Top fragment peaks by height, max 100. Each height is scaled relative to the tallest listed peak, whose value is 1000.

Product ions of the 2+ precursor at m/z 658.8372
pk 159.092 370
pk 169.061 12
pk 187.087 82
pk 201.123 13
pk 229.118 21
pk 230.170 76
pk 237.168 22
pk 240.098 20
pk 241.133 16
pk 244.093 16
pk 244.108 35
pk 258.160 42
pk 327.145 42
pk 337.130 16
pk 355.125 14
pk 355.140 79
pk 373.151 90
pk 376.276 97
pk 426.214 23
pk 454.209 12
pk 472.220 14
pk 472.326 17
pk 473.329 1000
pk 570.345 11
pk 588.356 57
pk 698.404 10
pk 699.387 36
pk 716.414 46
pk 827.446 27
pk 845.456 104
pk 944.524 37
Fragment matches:
159.09,imm(W)
169.06,b2-H2O
201.12,int. VE-CO
229.12,int. VE
230.17,whole tag
244.09,int. QD
244.11,int. GW
355.14,b3-H2O
373.15,b3
376.28,y1
454.21,b4-H2O
472.22,b4
473.33,y2
570.35,y3-H2O
588.36,y3
698.40,y4-H2O
699.39,y4-NH3
716.41,y4
827.45,y5-H2O
845.46,y5
944.52,y6
Likeliest peptide: EGWVEQDPK[TMT6plex]
Confidence: very strong, 99%
Modified residues: a TMT 6/10/11-plex tag on K9
Molecular formula: C56[13C]4H90N13[15N]O19
Mass error: -1.0 ppm
Bond coverage: 6 of 8
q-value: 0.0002
Observed mass: 1315.660 Da

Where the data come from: The analysed material came from Mus musculus. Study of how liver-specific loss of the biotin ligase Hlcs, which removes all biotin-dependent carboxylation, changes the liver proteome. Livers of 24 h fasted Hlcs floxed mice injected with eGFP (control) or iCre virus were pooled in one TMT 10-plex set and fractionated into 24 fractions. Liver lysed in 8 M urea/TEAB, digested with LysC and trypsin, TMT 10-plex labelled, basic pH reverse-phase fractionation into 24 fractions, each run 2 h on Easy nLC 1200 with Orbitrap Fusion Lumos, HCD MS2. Experimental condition: run type: fraction series; material: liver; genotype: Hlcs floxed; time: 24 h fasted; tmt mix: eGFP-injected control and iCre-injected Hlcs liver knockout; fraction: 14. Protease for the digest: trypsin. Instrument: Orbitrap Fusion Lumos, HCD.